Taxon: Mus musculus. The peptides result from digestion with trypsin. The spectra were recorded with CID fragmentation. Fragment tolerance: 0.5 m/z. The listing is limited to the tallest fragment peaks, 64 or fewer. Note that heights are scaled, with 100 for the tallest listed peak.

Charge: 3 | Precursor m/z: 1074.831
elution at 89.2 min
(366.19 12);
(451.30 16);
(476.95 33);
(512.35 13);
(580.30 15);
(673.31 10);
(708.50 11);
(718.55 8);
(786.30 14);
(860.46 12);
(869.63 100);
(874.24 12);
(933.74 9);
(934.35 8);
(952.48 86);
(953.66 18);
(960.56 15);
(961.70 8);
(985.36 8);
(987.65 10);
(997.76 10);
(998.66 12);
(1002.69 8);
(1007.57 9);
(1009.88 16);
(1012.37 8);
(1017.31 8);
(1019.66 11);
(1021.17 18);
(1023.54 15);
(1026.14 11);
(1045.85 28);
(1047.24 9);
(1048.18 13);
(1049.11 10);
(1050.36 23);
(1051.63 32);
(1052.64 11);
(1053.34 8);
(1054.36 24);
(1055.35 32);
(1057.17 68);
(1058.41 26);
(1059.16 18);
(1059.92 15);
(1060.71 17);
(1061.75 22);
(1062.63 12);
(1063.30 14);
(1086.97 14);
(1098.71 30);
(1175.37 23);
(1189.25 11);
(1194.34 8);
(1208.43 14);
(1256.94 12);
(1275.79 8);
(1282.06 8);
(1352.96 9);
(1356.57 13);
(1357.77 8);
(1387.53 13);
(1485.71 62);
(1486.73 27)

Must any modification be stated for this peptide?
Yes, as follows: a TMTpro tag on the N-terminus, phosphorylation on S7 and a TMTpro tag on K22.

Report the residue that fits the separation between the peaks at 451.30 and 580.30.
Observed difference: 129.00. Matching residue: glutamate (E). Residue mass: 129.04.

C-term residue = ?
Lysine, written K.

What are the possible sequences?
[TMTpro]-LLEDVGS[Phospho]EEEPEEDDEAPFQEK[TMTpro]
Assignment confidence: 0.99
Other candidates: nothing close

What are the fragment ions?
451.30: y1 | 580.30: y2 | 708.50: y3 | 952.48: y5 | 476.95: y5++ | 1023.54: y6 | 512.35: y6++ | 869.63: y12++ | 998.66: y14++ | 1063.30: y15++ | 1282.06: y19++ | 1098.71: b7 | 1356.57: b9 | 1485.71: b10 | 860.46: y12-H2O++ | 1051.63: b16-H3PO4++ | 1086.97: b17-H3PO4++ | 953.66: y5 isotope | 1357.77: b9 isotope | 1486.73: b10 isotope

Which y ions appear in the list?
y1, y2, y3, y5, y6, y12, y14, y15 and y19.

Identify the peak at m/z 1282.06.
That peak, m/z 1282.06, is y19++: the last 19 residues (DVGSEEEPEEDDEAPFQEK), charge 2+.